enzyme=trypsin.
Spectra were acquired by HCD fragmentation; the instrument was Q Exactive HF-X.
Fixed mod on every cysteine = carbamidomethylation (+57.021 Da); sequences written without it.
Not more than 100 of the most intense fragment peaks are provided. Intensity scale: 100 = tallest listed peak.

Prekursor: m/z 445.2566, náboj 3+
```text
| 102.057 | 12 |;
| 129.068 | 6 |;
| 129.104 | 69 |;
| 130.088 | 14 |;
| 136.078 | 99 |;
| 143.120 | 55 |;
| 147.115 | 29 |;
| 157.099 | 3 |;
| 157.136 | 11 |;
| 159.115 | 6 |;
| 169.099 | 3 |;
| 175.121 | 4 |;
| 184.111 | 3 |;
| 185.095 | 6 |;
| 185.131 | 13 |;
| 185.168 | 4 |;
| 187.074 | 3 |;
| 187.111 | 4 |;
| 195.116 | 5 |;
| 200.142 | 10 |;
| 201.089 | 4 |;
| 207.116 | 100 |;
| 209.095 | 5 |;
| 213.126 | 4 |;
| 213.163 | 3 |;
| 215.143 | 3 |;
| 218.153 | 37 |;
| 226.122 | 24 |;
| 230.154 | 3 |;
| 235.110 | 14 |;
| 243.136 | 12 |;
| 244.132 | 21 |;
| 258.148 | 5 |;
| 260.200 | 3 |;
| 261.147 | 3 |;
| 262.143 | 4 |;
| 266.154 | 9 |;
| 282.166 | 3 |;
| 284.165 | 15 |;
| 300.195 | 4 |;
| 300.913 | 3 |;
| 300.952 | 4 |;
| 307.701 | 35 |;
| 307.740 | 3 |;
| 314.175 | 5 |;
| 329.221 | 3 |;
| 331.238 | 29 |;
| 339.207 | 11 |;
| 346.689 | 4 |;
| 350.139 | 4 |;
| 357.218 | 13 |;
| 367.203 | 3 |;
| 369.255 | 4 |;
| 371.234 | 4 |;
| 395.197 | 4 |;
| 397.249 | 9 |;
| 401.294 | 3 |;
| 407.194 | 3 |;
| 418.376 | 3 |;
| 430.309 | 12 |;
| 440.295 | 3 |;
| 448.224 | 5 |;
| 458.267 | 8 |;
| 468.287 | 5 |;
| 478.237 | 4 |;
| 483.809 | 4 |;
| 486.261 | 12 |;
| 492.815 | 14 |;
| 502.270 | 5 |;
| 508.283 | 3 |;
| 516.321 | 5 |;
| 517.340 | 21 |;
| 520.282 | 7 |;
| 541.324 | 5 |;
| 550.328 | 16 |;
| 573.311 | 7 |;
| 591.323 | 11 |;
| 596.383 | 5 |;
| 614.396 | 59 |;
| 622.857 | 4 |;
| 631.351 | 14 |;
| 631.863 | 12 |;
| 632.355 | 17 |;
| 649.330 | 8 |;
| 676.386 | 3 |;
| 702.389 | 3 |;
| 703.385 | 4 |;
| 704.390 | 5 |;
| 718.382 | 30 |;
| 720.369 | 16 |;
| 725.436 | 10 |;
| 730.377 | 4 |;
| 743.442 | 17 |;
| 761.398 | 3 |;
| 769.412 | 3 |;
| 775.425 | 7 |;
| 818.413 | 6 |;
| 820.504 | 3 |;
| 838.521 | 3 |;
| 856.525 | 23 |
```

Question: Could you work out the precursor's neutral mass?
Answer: The calculation (m/z − 1.00728) × 3 returns 1332.748 Da.

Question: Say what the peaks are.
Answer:
mz,ion
207.12,a2
136.08,Y immonium
129.10,y1-H2O
614.40,y6
218.15,y2
307.70,y6^2
147.12,y1
331.24,y3
856.53,y8
517.34,y5
244.13,int. DK
743.44,y7
550.33,y10^2
720.37,b6
284.17,int. PSV
130.09,y1-NH3
492.82,y9^2
235.11,b2
357.22,int. DKL
185.13,int. IA
631.86,y11^2
243.14,int. LE
430.31,y4
486.26,int. DKLE
102.06,E immonium
591.32,b5
157.14,int. IA-CO
725.44,y7-H2O
200.14,y2-H2O
266.15,int. PSV-H2O
397.25,int. PSVI
573.31,b5-H2O
520.28,int. YDKL
185.10,int. PS
159.12,int. SV-CO
541.32,y10-H2O^2
596.38,y6-H2O
502.27,b9^2
468.29,int. KLEP
483.81,y9-H2O^2
187.11,int. SV
371.23,int. KLE
350.14,b3
300.20,int. SVI
622.86,y11-H2O^2
478.24,b4
185.17,int. VI-CO
838.52,y8-H2O
157.10,int. PS-CO
213.16,int. VI
215.14,int. LE-CO
169.10,int. SV-H2O

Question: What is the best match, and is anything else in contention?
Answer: AYDKLEPSVIAK
Confidence: 99%

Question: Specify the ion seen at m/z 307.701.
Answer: Assignment for m/z 307.701: y6^2, i.e. the last 6 residues (PSVIAK), charge 2+.

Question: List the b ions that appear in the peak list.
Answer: b2, b3, b4, b5, b6 and b9.

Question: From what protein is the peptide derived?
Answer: Arginine--tRNA ligase (argS, A0AAW9K761, Carnobacterium maltaromaticum), residues 498 to 509.

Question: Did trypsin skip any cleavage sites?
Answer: 1 skipped, after K4.